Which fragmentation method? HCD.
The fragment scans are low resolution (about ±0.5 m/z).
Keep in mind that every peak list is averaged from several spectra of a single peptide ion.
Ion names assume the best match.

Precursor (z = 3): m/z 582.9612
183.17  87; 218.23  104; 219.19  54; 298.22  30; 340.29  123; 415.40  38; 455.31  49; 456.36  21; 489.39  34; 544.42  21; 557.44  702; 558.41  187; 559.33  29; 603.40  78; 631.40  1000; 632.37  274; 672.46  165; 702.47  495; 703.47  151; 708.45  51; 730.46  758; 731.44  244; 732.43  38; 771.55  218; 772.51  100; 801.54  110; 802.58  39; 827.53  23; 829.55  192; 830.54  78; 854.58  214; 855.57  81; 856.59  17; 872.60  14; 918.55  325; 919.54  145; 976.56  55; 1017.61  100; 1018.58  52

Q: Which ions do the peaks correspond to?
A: [(218.23, "y2 +AK"), (557.44, "y5 +PLE"), (672.46, "y6 +D"), (771.55, "y7 +V"), (918.55, "y8 +M[Oxidation]"), (1017.61, "y9 +V"), (631.40, "b6"), (730.46, "b7 +V"), (829.55, "b8 +V"), (415.40, "b8^2+"), (976.56, "b9 +M[Oxidation]"), (603.40, "a6"), (702.47, "a7"), (558.41, "y5 isotope"), (632.37, "b6 isotope"), (731.44, "b7 isotope"), (772.51, "y7 isotope"), (830.54, "b8 isotope"), (919.54, "y8 isotope"), (1018.58, "y9 isotope")]

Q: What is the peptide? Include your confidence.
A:
#1 RSSGENVVM[Oxidation]VDPLEAK, 99%

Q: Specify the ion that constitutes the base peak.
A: m/z 631.40 represents b6, namely the first 6 residues (RSSGEN), charge 1+.

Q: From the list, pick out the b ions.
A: b6, b7, b8 and b9.

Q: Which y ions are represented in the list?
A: y2, y5, y6, y7, y8 and y9.